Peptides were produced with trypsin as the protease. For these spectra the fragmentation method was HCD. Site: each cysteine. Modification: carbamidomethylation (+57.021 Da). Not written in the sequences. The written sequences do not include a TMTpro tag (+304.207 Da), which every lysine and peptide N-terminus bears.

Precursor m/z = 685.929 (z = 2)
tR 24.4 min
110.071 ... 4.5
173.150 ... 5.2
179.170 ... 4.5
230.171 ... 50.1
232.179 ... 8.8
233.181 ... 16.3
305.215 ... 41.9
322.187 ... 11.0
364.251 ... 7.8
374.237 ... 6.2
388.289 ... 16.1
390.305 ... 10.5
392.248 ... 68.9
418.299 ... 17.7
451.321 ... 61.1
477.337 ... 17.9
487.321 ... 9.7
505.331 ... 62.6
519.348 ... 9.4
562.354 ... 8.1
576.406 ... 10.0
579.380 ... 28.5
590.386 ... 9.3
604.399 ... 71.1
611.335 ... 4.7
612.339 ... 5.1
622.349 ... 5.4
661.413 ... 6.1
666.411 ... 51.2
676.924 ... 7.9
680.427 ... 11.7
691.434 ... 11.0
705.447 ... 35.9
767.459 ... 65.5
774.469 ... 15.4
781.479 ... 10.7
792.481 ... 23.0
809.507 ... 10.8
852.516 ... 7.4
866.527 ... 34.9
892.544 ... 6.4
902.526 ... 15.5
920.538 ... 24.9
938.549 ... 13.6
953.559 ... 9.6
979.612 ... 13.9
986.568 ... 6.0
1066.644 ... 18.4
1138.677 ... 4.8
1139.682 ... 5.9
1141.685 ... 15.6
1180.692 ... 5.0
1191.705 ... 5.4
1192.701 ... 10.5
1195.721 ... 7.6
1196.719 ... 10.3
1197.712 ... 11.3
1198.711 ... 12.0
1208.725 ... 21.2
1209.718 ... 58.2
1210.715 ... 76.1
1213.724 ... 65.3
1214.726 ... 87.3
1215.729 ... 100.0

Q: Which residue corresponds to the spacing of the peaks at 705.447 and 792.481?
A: Peak-to-peak difference 87.034; matches serine (S), residue mass 87.032.

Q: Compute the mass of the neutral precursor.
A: Neutral mass = 2 × (m/z − 1.00728) = 1369.843 Da.

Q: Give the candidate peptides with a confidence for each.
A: SIVTSQK
Probability: 0.98
Also possible: none

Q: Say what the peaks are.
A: 305.215 [whole tag]; 364.251 [a1]; 392.248 [b1]; 451.321 [y1]; 477.337 [a2]; 487.321 [b2-H2O]; 505.331 [b2]; 562.354 [y2-NH3]; 576.406 [a3]; 579.380 [y2]; 604.399 [b3]; 666.411 [y3]; 676.924 [p-H2O(2+)]; 705.447 [b4]; 767.459 [y4]; 774.469 [b5-H2O]; 792.481 [b5]; 866.527 [y5]; 892.544 [a6]; 902.526 [b6-H2O]; 920.538 [b6]; 979.612 [y6]

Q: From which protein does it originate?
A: Protein TASOR (TASOR, Q9UK61), residues 501 to 507.

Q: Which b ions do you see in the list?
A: b1, b2, b3, b4, b5 and b6.

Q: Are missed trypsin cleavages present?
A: No missed cleavages.